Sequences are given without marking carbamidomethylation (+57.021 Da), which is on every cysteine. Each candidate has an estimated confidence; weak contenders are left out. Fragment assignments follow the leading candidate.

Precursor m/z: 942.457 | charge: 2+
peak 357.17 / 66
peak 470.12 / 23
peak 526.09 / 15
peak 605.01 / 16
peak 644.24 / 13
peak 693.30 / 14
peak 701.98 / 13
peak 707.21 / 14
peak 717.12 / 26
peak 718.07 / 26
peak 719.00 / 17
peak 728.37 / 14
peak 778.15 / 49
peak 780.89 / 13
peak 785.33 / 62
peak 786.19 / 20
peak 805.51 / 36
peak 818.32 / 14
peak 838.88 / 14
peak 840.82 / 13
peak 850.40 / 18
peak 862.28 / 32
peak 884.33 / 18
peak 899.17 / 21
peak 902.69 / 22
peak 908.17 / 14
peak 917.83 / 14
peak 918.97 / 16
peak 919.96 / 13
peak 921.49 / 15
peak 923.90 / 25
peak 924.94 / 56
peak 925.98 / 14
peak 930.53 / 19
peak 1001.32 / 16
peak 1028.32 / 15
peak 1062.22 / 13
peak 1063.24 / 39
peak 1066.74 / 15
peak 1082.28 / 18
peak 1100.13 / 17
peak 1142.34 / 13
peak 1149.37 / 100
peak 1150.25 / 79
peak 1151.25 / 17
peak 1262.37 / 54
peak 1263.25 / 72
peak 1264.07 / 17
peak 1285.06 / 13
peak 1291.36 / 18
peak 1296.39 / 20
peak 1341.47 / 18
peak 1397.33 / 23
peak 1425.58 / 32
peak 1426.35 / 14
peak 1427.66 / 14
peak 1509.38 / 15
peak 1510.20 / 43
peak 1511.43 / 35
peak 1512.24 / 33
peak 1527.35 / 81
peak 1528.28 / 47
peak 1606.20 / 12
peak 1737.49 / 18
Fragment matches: 357.17 is y3, 470.12 is y4, 728.37 is y6, 785.33 is y7, 1062.22 is y9, 1149.37 is y10, 1262.37 is y11, 1425.58 is y12, 1527.35 is b14, 1737.49 is b16, 605.01 is b6-NH3, 717.12 is b7-H2O, 1082.28 is b10-NH3, 1397.33 is b13-NH3, 1509.38 is b14-H2O, 707.21 is a7, 786.19 is y7 13C, 1150.25 is y10 13C, 1528.28 is b14 13C
Match: GEANSYLSNYGEEIPIK
Conf.: 99%
Formula: C83H126N20O30; Calculated mass: 1882.8949 Da; Matched intensity: 42%; Cleavages seen: 9 of 16; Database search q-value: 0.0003; Species: Ceratopteris richardii; Order not fixed by the main ion series: G1-S5, N9-Y10, P15-I16

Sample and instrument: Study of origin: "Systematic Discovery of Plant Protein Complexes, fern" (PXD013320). The biological material was derived from Ceratopteris richardii. Experimental condition: run type: fraction series; material: frond extract; extract: native extract, size exclusion chromatography. The sample was digested using trypsin. Recorded on Orbitrap Fusion. Fragment tolerance: 0.5 m/z.